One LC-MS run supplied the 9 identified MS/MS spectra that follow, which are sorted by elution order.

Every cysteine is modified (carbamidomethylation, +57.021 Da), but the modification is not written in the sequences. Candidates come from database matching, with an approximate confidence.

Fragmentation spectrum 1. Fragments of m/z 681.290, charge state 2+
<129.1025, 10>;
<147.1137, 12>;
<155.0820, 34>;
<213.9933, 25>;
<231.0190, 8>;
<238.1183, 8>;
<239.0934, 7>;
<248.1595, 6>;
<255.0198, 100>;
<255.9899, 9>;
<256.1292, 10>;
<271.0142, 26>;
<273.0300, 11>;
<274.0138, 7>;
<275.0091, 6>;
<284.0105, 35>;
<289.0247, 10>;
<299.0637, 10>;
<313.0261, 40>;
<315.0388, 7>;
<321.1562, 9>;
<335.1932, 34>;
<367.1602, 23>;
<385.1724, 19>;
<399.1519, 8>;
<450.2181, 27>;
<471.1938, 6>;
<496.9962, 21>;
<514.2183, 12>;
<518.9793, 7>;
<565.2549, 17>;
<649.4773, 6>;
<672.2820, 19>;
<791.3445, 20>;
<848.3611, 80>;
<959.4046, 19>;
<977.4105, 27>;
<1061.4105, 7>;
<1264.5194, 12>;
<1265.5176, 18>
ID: PGTEEGPEDDSTK, 99%
Annotated peaks:
y8 848.36
y3 335.19
b2 155.08
y9 977.41
y4 450.22
b4-H2O 367.16
y7 791.34
p-H2O²⁺ 672.28
b4 385.17
y9-H2O 959.40
y12 13C 1265.52
y5 565.25
y1 147.11
b5 514.22
y12 1264.52
b3 256.13
y1-H2O 129.10
b3-H2O 238.12
internal-GPED 399.15
y2 248.16

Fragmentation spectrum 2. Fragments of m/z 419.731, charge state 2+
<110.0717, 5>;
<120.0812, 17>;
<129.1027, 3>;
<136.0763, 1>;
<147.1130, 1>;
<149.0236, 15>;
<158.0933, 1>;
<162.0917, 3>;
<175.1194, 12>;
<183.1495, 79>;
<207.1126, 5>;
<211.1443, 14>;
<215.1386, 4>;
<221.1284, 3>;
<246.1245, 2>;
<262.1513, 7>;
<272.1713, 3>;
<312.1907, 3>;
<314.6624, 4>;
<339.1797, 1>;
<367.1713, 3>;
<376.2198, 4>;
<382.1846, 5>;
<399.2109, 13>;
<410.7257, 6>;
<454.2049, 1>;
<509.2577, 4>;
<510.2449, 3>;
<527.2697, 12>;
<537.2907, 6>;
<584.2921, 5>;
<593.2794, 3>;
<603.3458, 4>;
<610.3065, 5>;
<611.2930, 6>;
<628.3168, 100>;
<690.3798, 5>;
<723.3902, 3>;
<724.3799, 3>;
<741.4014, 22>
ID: PITQHSR, 99%
Annotated peaks:
y5 628.32
a2 183.15
y6 741.40
b2 211.14
y3 399.21
y4 527.27
y1 175.12
y2 262.15
p-H2O²⁺ 410.73
y5-NH3 611.29
y5-H2O 610.31
imm(H) 110.07
y3-NH3 382.18
y4-H2O 509.26
internal-IT 215.14
y5²⁺ 314.66
y4-NH3 510.24
y6-H2O 723.39
internal-TQH 367.17
b3 312.19
y6-NH3 724.38
internal-TQHS 454.20
y1-NH3 158.09

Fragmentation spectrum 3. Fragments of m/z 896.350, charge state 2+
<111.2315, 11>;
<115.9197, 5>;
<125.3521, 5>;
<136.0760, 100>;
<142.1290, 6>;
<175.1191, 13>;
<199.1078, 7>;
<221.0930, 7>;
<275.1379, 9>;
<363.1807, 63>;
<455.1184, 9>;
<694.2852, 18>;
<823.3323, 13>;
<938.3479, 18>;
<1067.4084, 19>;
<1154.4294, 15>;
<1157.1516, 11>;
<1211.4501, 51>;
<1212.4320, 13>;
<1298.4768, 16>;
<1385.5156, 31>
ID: VGYSSSGSEDESEDGMR, 99%
Annotated peaks:
imm(Y) 136.08
y3 363.18
y11 1211.45
y13 1385.52
y9 1067.41
y6 694.29
y8 938.35
y12 1298.48
y10 1154.43
y1 175.12
y7 823.33
internal-GY 221.09

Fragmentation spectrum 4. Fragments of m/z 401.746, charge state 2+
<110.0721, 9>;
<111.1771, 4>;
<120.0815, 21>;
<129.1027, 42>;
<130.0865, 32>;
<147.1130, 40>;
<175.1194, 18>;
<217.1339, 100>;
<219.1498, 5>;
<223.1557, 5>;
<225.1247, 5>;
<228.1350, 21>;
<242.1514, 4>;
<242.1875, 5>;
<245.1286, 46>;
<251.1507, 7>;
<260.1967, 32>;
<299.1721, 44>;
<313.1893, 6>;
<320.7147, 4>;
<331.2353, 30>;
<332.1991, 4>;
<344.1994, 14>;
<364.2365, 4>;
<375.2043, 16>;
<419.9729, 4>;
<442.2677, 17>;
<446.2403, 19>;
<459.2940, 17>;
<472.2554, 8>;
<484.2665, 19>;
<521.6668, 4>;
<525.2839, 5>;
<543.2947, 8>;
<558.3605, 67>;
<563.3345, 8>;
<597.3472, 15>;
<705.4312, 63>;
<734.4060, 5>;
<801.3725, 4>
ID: PFVQALK, 99%
Annotated peaks:
a2 217.13
y5 558.36
y6 705.43
b2 245.13
internal-VQA 299.17
y1-H2O 129.10
y1 147.11
y1-NH3 130.09
y2 260.20
y3 331.24
imm(F) 120.08
internal-VQ 228.14
internal-FVQA 446.24
y4 459.29
y4-NH3 442.27
internal-FVQ 375.20
b3 344.20
b5 543.29
b4 472.26
internal-QAL 313.19
y2-H2O 242.19
b5-H2O 525.28

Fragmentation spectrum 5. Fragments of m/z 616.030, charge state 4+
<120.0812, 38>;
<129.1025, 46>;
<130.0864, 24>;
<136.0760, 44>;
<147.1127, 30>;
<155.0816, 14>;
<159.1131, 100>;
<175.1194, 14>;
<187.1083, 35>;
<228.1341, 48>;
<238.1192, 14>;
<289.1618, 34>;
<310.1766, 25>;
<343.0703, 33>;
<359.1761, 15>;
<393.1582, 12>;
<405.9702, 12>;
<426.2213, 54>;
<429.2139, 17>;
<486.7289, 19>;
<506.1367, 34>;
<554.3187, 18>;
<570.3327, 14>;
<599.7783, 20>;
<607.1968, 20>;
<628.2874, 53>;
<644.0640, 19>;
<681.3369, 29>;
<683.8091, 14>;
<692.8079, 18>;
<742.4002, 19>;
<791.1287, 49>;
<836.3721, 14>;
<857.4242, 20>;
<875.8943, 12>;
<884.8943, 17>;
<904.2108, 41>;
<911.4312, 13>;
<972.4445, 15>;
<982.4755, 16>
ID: SVLN[Deamidated]MFPGTEEGPEDDSTKHGGR, 98%
Annotated peaks:
a2 159.11
y4 426.22
y12²⁺ 628.29
imm(F) 120.08
b2 187.11
y3 289.16
y8 857.42
y11²⁺ 599.78
y7 742.40
y9²⁺ 486.73
y13²⁺ 692.81
y5 554.32
y17²⁺ 884.89
y8²⁺ 429.21
y9 972.44
internal-PG 155.08
y16²⁺ 836.37
y13-H2O²⁺ 683.81
y1 175.12
y17-H2O²⁺ 875.89

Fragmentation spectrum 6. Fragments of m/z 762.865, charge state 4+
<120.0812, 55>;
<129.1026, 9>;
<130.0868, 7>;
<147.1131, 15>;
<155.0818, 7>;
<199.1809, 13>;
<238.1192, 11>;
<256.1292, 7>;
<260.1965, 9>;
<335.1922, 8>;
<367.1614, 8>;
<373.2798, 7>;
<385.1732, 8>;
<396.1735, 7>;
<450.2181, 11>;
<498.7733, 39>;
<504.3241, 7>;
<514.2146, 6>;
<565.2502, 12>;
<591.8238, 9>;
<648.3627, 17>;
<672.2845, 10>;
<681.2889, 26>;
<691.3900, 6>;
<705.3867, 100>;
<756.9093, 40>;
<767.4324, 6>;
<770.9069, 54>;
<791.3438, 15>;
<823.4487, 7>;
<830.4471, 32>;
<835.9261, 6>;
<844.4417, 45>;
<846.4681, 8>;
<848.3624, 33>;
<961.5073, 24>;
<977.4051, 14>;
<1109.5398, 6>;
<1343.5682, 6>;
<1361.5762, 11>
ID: RQRFPVPDSVLNMFPGTEEGPEDDSTK, 99%
Annotated peaks:
b12²⁺ 705.39
imm(F) 120.08
b13²⁺ 770.91
b14²⁺ 844.44
b8²⁺ 498.77
y8 848.36
y13²⁺ 681.29
b11²⁺ 648.36
y1 147.11
y7 791.34
y9 977.41
y5 565.25
internal-PGT-H2O 238.12
y13 1361.58
y4 450.22
y13-H2O²⁺ 672.28
b10²⁺ 591.82
y1-H2O 129.10
internal-PGTE 385.17
y3 335.19
internal-PGT 256.13
y1-NH3 130.09
internal-PG 155.08
y7²⁺ 396.17
internal-PGTEE 514.21
y13-H2O 1343.57
b14-NH3²⁺ 835.93
b6-NH3 767.43

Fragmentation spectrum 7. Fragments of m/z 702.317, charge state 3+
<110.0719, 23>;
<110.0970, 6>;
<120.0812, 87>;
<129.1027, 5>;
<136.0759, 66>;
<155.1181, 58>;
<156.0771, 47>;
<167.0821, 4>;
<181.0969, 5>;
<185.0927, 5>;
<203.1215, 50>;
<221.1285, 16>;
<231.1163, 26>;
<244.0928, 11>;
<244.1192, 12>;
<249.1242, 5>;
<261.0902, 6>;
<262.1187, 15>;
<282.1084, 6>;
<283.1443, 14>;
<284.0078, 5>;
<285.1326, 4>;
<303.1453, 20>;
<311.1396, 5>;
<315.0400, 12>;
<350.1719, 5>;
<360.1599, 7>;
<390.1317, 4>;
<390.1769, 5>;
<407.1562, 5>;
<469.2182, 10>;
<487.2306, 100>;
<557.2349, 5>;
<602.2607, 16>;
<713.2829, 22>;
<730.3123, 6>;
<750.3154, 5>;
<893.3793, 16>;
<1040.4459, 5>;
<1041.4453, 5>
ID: VMEEFNLTTFYQDPSFH, 99%
Annotated peaks:
y4 487.23
imm(F) 120.08
imm(Y) 136.08
a2 203.12
y1 156.08
b2 231.12
imm(H) 110.07
y6-NH3 713.28
y2 303.15
y7 893.38
y5 602.26
internal-TF-CO 221.13
internal-FN 262.12
internal-FY-CO 283.14
y4²⁺ 244.12
internal-QD 244.09
y4-H2O 469.22
b3 360.16
internal-ME 261.09
y6 730.31
internal-YQD 407.16
b6 750.32
internal-TF 249.12
internal-TTF 350.17
y8 13C 1041.45
internal-FY 311.14
y8 1040.45
internal-PS 185.09
y3 390.18
internal-MEE 390.13
y2-H2O 285.13
internal-PS-H2O 167.08

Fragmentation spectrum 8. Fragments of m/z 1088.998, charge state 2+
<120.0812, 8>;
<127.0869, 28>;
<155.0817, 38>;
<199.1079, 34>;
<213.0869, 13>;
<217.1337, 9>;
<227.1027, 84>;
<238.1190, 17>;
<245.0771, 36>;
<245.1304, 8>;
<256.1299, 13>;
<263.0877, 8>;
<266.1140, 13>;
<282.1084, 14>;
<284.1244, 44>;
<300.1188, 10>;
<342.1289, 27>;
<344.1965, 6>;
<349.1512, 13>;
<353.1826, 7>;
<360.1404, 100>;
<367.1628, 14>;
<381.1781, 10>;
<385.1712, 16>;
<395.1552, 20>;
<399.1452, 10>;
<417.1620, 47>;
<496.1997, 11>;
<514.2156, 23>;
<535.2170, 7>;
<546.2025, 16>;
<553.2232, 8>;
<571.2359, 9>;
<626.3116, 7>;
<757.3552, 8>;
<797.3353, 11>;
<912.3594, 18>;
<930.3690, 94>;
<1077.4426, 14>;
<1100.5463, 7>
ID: FPVPDSVLNMFPGTEEGPED, 90%
Annotated peaks:
y3 360.14
y9 930.37
internal-PE 227.10
y4 417.16
internal-EGP 284.12
internal-PG 155.08
y2-H2O 245.08
internal-PE-CO 199.11
internal-PG-CO 127.09
y3-H2O 342.13
internal-PGTEE 514.22
y9-H2O 912.36
internal-PGT-H2O 238.12
internal-PGTE 385.17
y5 546.20
y10 1077.44
internal-PDS-H2O 282.11
internal-PD 213.09
internal-EGP-H2O 266.11
internal-PGT 256.13
internal-PDS 300.12
internal-PGTEEG 571.24
a2 217.13
y2 263.09
b2 245.13
imm(F) 120.08
internal-PDSVLN 626.31
b10 1100.55
b3 344.20

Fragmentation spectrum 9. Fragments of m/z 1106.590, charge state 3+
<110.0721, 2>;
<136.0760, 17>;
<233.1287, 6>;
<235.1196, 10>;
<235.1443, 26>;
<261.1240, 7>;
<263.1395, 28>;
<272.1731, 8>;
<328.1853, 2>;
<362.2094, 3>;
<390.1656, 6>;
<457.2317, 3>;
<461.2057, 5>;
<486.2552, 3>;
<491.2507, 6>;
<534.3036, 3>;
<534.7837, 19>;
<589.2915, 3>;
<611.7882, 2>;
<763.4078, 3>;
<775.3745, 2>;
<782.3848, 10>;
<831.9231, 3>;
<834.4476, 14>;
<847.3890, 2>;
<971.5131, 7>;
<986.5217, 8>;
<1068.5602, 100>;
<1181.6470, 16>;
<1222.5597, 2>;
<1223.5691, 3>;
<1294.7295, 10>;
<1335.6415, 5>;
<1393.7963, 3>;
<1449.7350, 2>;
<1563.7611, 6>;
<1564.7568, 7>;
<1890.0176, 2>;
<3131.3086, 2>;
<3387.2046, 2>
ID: VYVPYEAKEEFLDLLDVLLPHAQTYVPR, 90%
Annotated peaks:
y9 1068.56
b2 263.14
a2 235.14
y9²⁺ 534.78
imm(Y) 136.08
y10 1181.65
y7 834.45
internal-PH 235.12
y11 1294.73
y2 272.17
y8 971.51
internal-PY 261.12
internal-PYE 390.17
internal-PY-CO 233.13
internal-PYEA 461.21
y8²⁺ 486.26
y6 763.41
y12 1393.80
y4 534.30
internal-DLLD 457.23
b3 362.21
internal-LDV 328.19
imm(H) 110.07

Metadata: Sample from Homo sapiens. The technique used to fragment the peptides was HCD.